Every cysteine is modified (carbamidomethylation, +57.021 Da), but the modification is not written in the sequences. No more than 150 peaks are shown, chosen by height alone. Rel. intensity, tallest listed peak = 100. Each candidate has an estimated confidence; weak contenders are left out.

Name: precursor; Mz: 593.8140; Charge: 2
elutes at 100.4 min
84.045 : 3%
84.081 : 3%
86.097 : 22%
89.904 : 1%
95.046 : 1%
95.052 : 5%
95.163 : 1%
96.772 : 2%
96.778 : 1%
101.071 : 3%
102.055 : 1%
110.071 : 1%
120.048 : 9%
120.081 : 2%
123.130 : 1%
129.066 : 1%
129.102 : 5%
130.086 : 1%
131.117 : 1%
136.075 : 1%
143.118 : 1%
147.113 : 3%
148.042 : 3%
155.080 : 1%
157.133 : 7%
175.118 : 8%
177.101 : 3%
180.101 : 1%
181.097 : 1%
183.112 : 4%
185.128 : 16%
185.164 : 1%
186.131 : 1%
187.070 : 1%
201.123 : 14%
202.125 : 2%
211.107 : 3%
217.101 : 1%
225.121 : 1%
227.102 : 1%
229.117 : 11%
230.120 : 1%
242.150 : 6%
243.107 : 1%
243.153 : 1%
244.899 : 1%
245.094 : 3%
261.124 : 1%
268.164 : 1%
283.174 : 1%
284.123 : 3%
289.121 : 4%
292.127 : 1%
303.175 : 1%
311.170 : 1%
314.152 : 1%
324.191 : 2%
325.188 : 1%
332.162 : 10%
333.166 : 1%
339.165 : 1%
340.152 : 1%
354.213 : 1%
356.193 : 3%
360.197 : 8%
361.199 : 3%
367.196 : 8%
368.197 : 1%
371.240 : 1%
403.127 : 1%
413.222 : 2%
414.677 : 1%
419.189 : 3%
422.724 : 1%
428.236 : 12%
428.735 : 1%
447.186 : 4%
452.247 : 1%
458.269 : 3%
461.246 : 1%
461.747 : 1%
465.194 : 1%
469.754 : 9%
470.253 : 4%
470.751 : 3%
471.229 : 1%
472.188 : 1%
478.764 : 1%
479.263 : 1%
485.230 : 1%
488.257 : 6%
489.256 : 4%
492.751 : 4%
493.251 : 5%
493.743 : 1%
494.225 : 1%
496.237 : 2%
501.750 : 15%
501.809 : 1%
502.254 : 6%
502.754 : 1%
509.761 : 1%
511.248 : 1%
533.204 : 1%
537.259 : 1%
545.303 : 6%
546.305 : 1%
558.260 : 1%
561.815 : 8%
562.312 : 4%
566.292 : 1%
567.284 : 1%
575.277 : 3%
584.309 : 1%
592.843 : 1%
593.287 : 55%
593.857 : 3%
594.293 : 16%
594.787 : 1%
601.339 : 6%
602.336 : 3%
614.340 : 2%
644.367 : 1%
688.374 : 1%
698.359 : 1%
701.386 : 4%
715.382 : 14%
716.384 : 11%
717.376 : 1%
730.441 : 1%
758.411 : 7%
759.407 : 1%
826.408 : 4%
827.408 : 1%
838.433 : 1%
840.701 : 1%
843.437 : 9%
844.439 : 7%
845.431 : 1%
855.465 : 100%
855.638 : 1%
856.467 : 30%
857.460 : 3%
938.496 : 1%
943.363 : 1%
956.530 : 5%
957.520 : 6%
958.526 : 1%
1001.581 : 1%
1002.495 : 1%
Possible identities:
#1 ALM[Oxidation]PGGVSSPVR, confident
Formula: C50H87N15O16S | Calculated monoisotopic mass: 1185.6176 Da | Precursor error: -3.5 ppm | Intensity explained: 47% | Precursor neutral mass: 1185.613 Da | Order not fixed by the main ion series: A1-L2, P10-V11
Assigned peaks:
m/z 86.097: imm(L/I)
m/z 155.080: internal PG
m/z 157.133: a2
m/z 175.118: y1
m/z 185.128: b2
m/z 186.131: b2 13C
m/z 217.101: internal M[Oxidation]P-CO
m/z 245.094: internal M[Oxidation]P
m/z 261.124: internal LM[Oxidation]
m/z 268.164: b3-CH4SO
m/z 311.170: internal PGGV
m/z 314.152: b3-H2O
m/z 332.162: b3
m/z 333.166: b3 13C
m/z 354.213: y3-NH3
m/z 371.240: y3
m/z 428.236: y9²⁺
m/z 428.735: y9²⁺ 13C
m/z 458.269: y4
m/z 469.754: y10-CH4SO²⁺
m/z 470.253: y10-CH4SO²⁺ 13C
m/z 470.751: y10-CH4SO²⁺ 13C2
m/z 479.263: b6-CH4SO
m/z 485.230: internal PGGVSS
m/z 492.751: y10-H2O²⁺
m/z 493.251: y10-H2O²⁺ 13C
m/z 501.750: y10²⁺
m/z 502.254: y10²⁺ 13C
m/z 502.754: y10²⁺ 13C2
m/z 545.303: y5
m/z 546.305: y5 13C
m/z 561.815: precursor-CH4SO²⁺
m/z 562.312: precursor-CH4SO²⁺ 13C
m/z 644.367: y6
m/z 701.386: y7
m/z 758.411: y8
m/z 838.433: y9-NH3
m/z 855.465: y9
m/z 856.467: y9 13C
m/z 938.496: y10-CH4SO
m/z 1002.495: y10

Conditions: Experimental condition: organism: Synechococcus; treatment: cyanophage infection. The enzyme used for digestion was trypsin. Mass spectrometer: Q Exactive. Fragmentation method: HCD.